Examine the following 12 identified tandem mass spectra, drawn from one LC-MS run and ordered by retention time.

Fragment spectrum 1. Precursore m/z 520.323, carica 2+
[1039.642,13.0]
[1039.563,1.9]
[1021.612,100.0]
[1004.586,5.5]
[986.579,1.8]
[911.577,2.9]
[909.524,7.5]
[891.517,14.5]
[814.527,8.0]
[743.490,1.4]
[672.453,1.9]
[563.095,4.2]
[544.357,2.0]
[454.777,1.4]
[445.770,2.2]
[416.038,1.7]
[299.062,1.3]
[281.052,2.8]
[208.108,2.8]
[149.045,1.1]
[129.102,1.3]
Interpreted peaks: 544.357 is y4; 672.453 is y5; 743.490 is y6; 814.527 is y7; 911.577 is y8; 454.777 is b8++; 208.108 is b2-H2O; 891.517 is b8-NH3; 445.770 is b8-H2O++; 1039.642 is precursor
Sequence: QPAAKRQKL
Assignment confidence: very strong, 99%
Close rivals: none
Protein match: Metastasis-associated protein MTA2 (MTA2, O94776)
Species: Homo sapiens

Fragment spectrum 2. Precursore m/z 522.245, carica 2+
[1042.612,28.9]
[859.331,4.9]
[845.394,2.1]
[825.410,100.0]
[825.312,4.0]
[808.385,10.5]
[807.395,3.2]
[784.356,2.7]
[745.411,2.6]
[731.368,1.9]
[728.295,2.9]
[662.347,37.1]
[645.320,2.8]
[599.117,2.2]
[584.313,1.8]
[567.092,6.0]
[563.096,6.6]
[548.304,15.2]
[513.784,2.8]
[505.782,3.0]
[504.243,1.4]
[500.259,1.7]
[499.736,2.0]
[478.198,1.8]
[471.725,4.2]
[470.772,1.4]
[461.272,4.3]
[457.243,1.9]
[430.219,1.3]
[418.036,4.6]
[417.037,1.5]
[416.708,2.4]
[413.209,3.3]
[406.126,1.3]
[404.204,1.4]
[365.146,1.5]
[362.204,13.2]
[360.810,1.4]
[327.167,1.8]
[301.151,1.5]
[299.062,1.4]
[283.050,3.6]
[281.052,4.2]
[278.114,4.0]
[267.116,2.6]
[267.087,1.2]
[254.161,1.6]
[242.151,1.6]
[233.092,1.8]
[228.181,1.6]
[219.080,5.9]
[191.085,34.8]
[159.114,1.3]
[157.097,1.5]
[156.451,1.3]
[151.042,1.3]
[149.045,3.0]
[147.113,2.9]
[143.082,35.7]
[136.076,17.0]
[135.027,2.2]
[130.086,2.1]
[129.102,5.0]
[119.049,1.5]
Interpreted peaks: 147.113 is y1; 362.204 is y3; 461.272 is y4; 548.304 is y5; 662.347 is y6; 825.410 is y7; 413.209 is y7++; 219.080 is b2; 129.102 is y1-H2O; 130.086 is y1-NH3; 645.320 is y6-NH3; 807.395 is y7-H2O; 808.385 is y7-NH3; 404.204 is y7-H2O++; 191.085 is a2; 278.114 is int YN; 301.151 is int NSV; 365.146 is int YNS; 136.076 is immonium Y
Sequence: SMYNSVSQK
Assignment confidence: very strong, 99%
Close rivals: none
Protein match: Cap-specific mRNA (nucleoside-2'-O-)-methyltransferase 1 (CMTR1, Q8N1G2)
Species: Homo sapiens

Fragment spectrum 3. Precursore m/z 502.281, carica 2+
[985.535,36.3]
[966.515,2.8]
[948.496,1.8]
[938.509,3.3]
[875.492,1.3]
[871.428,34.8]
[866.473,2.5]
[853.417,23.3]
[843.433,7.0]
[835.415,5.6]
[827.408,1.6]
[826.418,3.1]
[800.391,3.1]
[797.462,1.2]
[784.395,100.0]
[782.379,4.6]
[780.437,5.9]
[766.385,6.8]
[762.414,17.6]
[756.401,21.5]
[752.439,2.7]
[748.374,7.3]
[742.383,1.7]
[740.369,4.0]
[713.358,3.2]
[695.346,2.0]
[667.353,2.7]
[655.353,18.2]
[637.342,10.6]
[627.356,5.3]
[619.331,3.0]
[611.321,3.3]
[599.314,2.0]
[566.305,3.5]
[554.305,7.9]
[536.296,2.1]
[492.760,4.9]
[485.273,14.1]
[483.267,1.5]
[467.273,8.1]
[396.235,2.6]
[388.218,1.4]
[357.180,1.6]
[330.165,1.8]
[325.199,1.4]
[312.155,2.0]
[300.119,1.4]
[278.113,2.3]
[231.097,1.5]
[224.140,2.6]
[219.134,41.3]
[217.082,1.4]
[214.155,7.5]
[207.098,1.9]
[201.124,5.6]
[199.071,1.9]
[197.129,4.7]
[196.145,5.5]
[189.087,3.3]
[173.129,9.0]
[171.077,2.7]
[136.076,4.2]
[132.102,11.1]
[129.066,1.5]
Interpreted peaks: 207.098 is y2; 762.414 is y7; 875.492 is y8; 797.462 is b7; 189.087 is y2-H2O; 224.140 is b2-H2O; 566.305 is b5-NH3; 667.353 is b6-NH3; 780.437 is b7-NH3; 866.473 is b8-H2O; 214.155 is a2
Sequence: QIGQRTIST
Assignment confidence: strong, 90%
Close rivals: none
Further peaks fit a co-eluting peptide: APRAASTESL (2+, m/z 501.77): 132.102 is y1; 219.134 is y2; 325.199 is b3; 396.235 is b4; 467.273 is b5; 554.305 is b6; 655.353 is b7; 784.395 is b8; 871.428 is b9

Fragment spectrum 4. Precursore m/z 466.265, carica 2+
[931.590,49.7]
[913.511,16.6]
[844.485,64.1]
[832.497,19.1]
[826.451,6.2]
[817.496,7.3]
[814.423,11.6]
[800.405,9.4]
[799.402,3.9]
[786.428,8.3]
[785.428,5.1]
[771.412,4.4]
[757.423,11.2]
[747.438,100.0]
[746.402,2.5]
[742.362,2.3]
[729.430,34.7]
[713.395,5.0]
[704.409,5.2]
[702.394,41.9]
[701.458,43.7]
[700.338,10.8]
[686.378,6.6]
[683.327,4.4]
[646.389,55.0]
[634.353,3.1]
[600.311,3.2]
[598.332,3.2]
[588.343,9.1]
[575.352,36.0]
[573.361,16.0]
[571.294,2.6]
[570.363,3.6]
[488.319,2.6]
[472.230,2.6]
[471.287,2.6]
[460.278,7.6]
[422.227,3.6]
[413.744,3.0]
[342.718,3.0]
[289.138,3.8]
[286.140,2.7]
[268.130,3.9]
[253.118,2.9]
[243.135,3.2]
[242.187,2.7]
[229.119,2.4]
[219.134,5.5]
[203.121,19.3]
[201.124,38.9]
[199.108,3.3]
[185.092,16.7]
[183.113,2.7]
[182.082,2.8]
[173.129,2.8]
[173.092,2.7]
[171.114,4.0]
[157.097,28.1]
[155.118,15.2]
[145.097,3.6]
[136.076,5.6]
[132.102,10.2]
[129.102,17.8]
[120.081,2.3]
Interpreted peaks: 132.102 is y1; 219.134 is y2; 488.319 is y4; 575.352 is y5; 646.389 is y6; 747.438 is y7; 844.485 is y8; 185.092 is b2; 286.140 is b3; 600.311 is b6; 713.395 is b7; 201.124 is y2-H2O; 729.430 is y7-H2O; 413.744 is y8-H2O++; 268.130 is b3-H2O; 157.097 is a2; 145.097 is int TA-CO; 171.114 is int PT-CO; 173.092 is int TA; 199.108 is int PT
Sequence: SPTASRISL
Assignment confidence: very strong, 99%
Close rivals: none
Protein match: SAM and SH3 domain-containing protein 1 (SASH1, O94885)
Species: Homo sapiens

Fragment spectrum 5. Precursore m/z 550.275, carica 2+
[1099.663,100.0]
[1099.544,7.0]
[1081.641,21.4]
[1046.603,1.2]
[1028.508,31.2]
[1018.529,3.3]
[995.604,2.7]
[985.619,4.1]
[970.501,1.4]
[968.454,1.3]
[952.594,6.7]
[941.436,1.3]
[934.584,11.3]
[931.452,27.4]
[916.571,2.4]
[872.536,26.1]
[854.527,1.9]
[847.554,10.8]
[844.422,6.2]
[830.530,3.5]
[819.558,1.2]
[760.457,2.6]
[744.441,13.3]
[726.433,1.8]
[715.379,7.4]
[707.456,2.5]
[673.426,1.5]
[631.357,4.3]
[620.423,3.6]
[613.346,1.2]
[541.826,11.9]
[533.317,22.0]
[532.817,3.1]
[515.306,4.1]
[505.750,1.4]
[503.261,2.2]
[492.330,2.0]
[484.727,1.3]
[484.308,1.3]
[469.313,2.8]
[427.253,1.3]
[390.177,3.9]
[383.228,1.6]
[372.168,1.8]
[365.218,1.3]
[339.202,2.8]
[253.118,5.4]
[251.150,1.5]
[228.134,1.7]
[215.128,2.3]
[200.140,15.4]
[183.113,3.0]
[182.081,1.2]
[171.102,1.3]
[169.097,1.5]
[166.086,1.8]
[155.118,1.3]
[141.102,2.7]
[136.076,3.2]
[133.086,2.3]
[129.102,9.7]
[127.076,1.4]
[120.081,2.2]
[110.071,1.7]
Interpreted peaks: 715.379 is y5; 844.422 is y6; 931.452 is y7; 1028.508 is y8; 169.097 is b2; 968.454 is b8; 484.727 is b8++; 505.750 is y8-H2O++; 141.102 is a2; 228.134 is a3; 1099.544 is precursor; 136.076 is immonium Y
Sequence: APSEYRYTL
Assignment confidence: very strong, 99%
Close rivals: none
Protein match: Endoplasmic reticulum resident protein 44 (ERP44, Q9BS26)
Species: Homo sapiens
Further peaks fit a co-eluting peptide: NLKLKLHSF (2+, m/z 550.33): 166.086 is y1; 253.118 is y2; 390.177 is y3; 469.313 is b4; 503.261 is y4; 631.357 is y5; 744.441 is y6; 847.554 is b7; 872.536 is y7; 934.584 is b8; 985.619 is y8

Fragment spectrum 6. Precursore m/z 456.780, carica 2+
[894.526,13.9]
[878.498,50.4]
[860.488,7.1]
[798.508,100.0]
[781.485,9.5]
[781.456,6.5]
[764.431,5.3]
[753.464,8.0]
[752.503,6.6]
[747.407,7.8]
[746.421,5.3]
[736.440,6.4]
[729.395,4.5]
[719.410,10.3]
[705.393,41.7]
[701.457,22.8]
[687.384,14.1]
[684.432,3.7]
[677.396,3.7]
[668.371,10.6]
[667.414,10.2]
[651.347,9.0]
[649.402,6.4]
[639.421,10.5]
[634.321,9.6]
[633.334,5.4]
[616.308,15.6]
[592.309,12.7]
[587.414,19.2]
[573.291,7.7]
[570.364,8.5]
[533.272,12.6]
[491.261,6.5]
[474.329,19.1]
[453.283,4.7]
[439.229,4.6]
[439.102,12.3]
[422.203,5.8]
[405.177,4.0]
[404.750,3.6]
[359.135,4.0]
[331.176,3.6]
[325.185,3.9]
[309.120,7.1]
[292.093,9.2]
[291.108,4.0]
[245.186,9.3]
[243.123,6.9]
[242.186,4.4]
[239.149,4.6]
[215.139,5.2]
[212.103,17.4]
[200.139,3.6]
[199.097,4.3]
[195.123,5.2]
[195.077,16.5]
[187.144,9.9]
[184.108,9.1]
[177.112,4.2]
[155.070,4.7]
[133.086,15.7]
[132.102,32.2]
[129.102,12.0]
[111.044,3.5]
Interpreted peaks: 132.102 is y1; 245.186 is y2; 474.329 is y4; 587.414 is y5; 701.457 is y6; 798.508 is y7; 212.103 is b2; 439.229 is b4; 668.371 is b6; 781.456 is b7; 684.432 is y6-NH3; 781.485 is y7-NH3; 195.077 is b2-NH3; 309.120 is b3-NH3; 422.203 is b4-NH3; 651.347 is b6-NH3; 764.431 is b7-NH3; 184.108 is a2; 753.464 is a7; 187.144 is int TL-CO; 215.139 is int TL; 242.186 is int LK; 325.185 is int PNL; 453.283 is int PNLK; 667.414 is int PNLKTL
Sequence: NPNLKTLL
Assignment confidence: very strong, 99%
Close rivals: none
Protein match: Chitinase-3-like protein 1 (CHI3L1, P36222)
Species: Homo sapiens

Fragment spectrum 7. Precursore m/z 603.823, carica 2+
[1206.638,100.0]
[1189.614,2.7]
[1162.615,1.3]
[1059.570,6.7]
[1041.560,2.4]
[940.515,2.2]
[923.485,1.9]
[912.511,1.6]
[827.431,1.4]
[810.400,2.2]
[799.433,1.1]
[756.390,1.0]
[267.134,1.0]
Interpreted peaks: 267.134 is y2; 756.390 is b5; 827.431 is b6; 940.515 is b7; 1041.560 is b8; 810.400 is b6-NH3; 923.485 is b7-NH3; 799.433 is a6; 1206.638 is precursor
Sequence: RRWEQALTF
Assignment confidence: strong, 90%
Close rivals: none
Protein match: Mitoguardin 1 (MIGA1, Q8NAN2)
Species: Homo sapiens

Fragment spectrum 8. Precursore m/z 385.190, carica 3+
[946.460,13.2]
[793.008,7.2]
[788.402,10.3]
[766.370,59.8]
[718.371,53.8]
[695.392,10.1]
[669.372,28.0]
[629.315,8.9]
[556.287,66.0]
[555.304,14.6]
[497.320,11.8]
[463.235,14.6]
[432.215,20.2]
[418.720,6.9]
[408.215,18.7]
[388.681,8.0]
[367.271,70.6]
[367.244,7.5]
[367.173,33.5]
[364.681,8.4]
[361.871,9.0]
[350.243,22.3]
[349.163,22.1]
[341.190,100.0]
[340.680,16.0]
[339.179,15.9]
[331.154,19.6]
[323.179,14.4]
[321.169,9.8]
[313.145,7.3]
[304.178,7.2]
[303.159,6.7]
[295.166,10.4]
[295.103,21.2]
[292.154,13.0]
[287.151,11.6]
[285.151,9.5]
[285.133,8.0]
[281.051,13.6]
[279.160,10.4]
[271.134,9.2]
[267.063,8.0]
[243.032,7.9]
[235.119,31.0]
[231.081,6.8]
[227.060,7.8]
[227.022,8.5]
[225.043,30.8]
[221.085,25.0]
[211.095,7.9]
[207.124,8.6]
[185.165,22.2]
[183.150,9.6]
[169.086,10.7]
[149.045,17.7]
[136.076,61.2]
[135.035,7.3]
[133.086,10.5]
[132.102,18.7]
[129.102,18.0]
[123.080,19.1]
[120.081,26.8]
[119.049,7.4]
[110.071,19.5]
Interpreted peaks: 132.102 is y1; 295.166 is y2; 788.402 is y6; 463.235 is y7++; 321.169 is b5++; 364.681 is b6++; 110.071 is immonium H; 120.081 is immonium F; 136.076 is immonium Y
Sequence: MPHFKSMYL
Assignment confidence: strong, 90%
Close rivals: none
Protein match: Rho guanine nucleotide exchange factor 6 (ARHGEF6, Q15052)
Species: Homo sapiens

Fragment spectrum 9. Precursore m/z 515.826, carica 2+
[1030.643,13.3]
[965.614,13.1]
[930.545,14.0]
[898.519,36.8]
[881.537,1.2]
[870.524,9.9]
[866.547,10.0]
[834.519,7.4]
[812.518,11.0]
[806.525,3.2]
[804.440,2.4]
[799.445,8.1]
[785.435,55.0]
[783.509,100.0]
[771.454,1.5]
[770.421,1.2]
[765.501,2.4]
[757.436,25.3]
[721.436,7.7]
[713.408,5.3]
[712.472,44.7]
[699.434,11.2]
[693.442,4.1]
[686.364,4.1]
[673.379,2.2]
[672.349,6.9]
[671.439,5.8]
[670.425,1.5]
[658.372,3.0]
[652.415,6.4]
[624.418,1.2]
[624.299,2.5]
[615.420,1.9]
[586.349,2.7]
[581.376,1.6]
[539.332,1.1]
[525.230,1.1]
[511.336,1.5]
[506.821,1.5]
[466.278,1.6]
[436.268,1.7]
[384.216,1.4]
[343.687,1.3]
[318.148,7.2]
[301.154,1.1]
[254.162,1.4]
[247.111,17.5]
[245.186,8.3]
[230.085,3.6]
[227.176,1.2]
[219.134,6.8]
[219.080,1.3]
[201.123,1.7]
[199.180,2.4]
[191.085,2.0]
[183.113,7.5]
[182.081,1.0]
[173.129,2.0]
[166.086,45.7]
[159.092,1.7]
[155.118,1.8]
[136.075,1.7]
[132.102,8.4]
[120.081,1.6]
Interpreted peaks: 132.102 is y1; 219.134 is y2; 586.349 is b5; 699.434 is b6; 812.518 is b7; 201.123 is y2-H2O; 881.537 is b8-H2O; 671.439 is a6; 506.821 is precursor-H2O++; 1030.643 is precursor
Sequence: KRMAVILSL
Assignment confidence: strong, 90%
Close rivals: none
Protein match: TP53-binding protein 1 (TP53BP1, Q12888)
Species: Homo sapiens
Further peaks fit a co-eluting peptide: VM[+15.9949]APRTLLL (2+, m/z 515.31): 245.186 is y2; 247.111 is b2; 318.148 is b3; 615.420 is y5; 672.349 is b6; 712.472 is y6; 783.509 is y7; 785.435 is b7; 898.519 is b8; 930.545 is y8

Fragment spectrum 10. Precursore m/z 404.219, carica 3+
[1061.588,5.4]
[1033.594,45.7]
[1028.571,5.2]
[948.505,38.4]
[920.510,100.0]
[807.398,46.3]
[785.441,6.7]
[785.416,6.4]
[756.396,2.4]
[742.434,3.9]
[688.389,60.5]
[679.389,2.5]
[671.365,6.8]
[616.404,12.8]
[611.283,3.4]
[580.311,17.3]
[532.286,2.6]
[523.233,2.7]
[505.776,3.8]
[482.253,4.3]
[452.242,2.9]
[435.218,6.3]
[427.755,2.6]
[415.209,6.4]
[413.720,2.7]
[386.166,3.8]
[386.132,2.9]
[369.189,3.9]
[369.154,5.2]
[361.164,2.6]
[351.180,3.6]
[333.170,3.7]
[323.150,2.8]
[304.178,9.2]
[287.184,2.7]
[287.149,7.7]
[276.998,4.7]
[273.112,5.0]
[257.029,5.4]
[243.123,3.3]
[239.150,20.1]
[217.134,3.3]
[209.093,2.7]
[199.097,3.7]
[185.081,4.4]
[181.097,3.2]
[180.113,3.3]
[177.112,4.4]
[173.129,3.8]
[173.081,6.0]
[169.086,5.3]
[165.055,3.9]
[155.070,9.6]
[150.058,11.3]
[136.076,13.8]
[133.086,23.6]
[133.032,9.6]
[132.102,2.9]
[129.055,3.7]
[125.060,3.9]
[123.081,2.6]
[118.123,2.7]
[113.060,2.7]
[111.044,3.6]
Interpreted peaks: 150.058 is y1; 532.286 is y8++; 304.178 is b2; 287.184 is b4++; 688.389 is b5; 785.441 is b6; 948.505 is b7; 1061.588 is b8; 287.149 is b2-NH3; 671.365 is b5-NH3; 920.510 is a7; 1033.594 is a8; 369.189 is int RDP; 136.076 is immonium Y
Sequence: FRLRDPYIM
Assignment confidence: very strong, 99%
Close rivals: none
Protein match: Sugar transporter SWEET1 (SLC50A1, Q9BRV3)
Species: Homo sapiens

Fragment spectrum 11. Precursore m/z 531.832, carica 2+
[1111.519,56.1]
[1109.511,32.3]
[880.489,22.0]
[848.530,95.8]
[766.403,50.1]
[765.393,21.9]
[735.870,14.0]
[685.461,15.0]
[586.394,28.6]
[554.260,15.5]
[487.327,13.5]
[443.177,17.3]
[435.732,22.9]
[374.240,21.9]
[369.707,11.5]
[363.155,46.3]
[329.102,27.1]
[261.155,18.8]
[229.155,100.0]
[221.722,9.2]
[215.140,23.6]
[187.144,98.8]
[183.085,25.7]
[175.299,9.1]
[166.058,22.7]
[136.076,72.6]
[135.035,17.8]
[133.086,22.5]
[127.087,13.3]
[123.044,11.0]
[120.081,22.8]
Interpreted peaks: 261.155 is y2; 374.240 is y3; 487.327 is y4; 586.394 is y5; 685.461 is y6; 848.530 is y7; 215.140 is b2; 187.144 is a2; 136.076 is immonium Y
Sequence: TLYVVLINK
Assignment confidence: very strong, 99%
Close rivals: none
Protein match: Hyaluronan synthase 2 (HAS2, Q92819)
Species: Homo sapiens

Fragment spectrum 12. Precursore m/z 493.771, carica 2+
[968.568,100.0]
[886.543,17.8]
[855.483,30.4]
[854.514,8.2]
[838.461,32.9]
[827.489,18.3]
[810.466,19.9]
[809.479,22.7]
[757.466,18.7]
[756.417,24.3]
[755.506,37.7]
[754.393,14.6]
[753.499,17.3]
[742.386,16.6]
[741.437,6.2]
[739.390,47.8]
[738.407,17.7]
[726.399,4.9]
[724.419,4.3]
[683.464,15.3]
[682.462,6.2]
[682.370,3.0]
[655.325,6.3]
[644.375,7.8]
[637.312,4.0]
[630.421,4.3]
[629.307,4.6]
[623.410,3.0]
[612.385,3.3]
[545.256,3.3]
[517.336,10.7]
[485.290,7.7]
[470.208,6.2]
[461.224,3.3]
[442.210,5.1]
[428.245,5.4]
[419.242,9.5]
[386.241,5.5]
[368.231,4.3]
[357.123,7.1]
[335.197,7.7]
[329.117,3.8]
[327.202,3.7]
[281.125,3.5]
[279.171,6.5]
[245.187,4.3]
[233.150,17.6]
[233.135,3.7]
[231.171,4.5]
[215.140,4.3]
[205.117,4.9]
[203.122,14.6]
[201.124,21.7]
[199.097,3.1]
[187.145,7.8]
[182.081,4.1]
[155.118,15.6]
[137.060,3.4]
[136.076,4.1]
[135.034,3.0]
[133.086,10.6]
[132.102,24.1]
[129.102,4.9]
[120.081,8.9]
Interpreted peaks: 132.102 is y1; 233.150 is y2; 517.336 is y5; 630.421 is y6; 357.123 is b3; 470.208 is b4; 655.325 is b6; 754.393 is b7; 215.140 is y2-H2O; 637.312 is b6-H2O; 442.210 is a4; 726.399 is a7
Sequence: [-17.0265]-QNMIKGVTL
Assignment confidence: strong, 90%
Close rivals: none
Protein match: Large ribosomal subunit protein uL6 (RPL9, P32969)
Species: Homo sapiens

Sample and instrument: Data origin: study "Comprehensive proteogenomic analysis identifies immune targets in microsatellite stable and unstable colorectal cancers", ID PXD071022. Sample from Homo sapiens. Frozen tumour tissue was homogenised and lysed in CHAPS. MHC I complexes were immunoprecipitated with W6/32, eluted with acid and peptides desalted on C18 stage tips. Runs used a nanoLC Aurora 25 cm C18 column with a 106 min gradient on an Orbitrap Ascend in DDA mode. Recorded for this sample: material: primary tumor tissue (colon); clinical group: colorectal adenocarcinoma; extract: HLA class I peptides (W6/32 immunoprecipitation). The peptides were not produced by a protease digestion step. Mass spectrometer used: Orbitrap Ascend.